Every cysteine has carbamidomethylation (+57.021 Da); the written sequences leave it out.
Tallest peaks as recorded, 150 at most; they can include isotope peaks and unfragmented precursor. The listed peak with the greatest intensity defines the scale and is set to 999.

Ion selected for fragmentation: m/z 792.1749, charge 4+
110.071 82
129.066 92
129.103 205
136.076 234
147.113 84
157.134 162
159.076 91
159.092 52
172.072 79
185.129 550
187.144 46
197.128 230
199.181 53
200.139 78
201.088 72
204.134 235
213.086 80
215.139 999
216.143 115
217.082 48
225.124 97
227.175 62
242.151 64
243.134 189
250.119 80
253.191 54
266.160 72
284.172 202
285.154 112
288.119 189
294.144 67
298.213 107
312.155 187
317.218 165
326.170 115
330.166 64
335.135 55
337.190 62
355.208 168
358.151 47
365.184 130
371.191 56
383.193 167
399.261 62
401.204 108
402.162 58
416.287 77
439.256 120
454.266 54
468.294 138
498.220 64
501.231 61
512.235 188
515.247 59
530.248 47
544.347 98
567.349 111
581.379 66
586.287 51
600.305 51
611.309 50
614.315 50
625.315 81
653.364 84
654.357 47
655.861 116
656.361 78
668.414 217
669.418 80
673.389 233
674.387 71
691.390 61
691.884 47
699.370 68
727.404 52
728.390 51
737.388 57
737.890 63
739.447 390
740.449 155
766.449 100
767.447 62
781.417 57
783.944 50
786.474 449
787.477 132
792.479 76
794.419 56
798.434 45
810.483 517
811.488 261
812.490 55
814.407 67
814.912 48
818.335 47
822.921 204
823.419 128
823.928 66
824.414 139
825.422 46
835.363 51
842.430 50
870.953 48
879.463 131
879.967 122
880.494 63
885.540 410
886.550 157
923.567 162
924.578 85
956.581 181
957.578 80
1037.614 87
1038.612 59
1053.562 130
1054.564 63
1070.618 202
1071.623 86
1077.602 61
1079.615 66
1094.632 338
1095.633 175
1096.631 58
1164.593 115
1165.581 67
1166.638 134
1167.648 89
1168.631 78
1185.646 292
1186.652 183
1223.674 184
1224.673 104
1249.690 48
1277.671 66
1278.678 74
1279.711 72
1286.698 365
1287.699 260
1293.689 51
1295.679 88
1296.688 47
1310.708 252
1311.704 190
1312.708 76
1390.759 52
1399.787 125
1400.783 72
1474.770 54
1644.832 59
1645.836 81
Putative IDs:
1. EISAELQAKPDLIIGNYSEGNLAASLLAHK [very high]
Formula: C140H229N37O46; Mass error: -0.4 ppm; Cleavages seen: 22 of 29; Order not shown by the fragments: E1-I2, L6-A8, K9-L12, G15-N16
Labelled peaks:
147.113: y1
284.172: y2
355.208: y3
468.294: y4
581.379: y5
668.414: y6
739.447: y7
810.483: y8
923.567: y9
1037.614: y10
1094.632: y11
1223.674: y12
1310.708: y13
655.861: y13++
737.388: y14++
1644.832: y16
822.921: y16++
879.463: y17++
243.134: b2
330.166: b3
401.204: b4
530.248: b5
842.430: b8
1295.679: b12
129.103: y1-H2O
266.160: y2-H2O
1077.602: y11-NH3
1293.689: y13-NH3
728.390: y14-H2O++
814.407: y16-NH3++
870.953: y17-NH3++
225.124: b2-H2O
312.155: b3-H2O
383.193: b4-H2O
512.235: b5-H2O
625.315: b6-H2O
824.414: b8-H2O
1164.593: b11-H2O
1165.581: b11-NH3
1277.671: b12-H2O
1390.759: b13-H2O
215.139: a2
159.076: internal-SA
172.072: internal-GN
199.181: internal-LI-CO
200.139: internal-AK
201.088: internal-AE
213.086: internal-PD
217.082: internal-SE
227.175: internal-LI
242.151: internal-LQ
285.154: internal-IGN
288.119: internal-SAE
326.170: internal-PDL
335.135: internal-GNY
371.191: internal-ELQ
439.256: internal-PDLI
454.266: internal-KPDL
110.071: immonium H
136.076: immonium Y
216.143: a2 iso1
656.361: y13++ iso1
669.418: y6 iso1
737.890: y14++ iso1
740.449: y7 iso1
811.488: y8 iso1
812.490: y8 iso2
814.912: y16-NH3++ iso1
823.419: y16++ iso1
825.422: b8-H2O iso1
879.967: y17++ iso1
1038.612: y10 iso1
1095.633: y11 iso1
1096.631: y11 iso2
1224.673: y12 iso1
1278.678: b12-H2O iso1
1296.688: b12 iso1
1311.704: y13 iso1
1312.708: y13 iso2
1645.836: y16 iso1
Probable co-eluting peptide: IALTDNAVIEQVLGK/2 at m/z 792.45, with b2 185.129, y2 204.134, b3 298.213, y3 317.218, b4 399.261, y4 416.287, y5 544.347, y6 673.389, b7 699.370, y7 786.474, b8 798.434, y8 885.540, y9 956.581, y10 1070.618, y11 1185.646, y12 1286.698, y13 1399.787

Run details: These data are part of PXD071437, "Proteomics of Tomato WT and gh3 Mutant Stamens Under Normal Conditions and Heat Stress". Organism of origin: Solanum lycopersicum. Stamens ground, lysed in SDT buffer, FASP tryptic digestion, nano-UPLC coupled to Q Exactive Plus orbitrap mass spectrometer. Sample details: strain: Micro-Tom; material: stamens from 10 mm floral buds. The sample was digested using trypsin.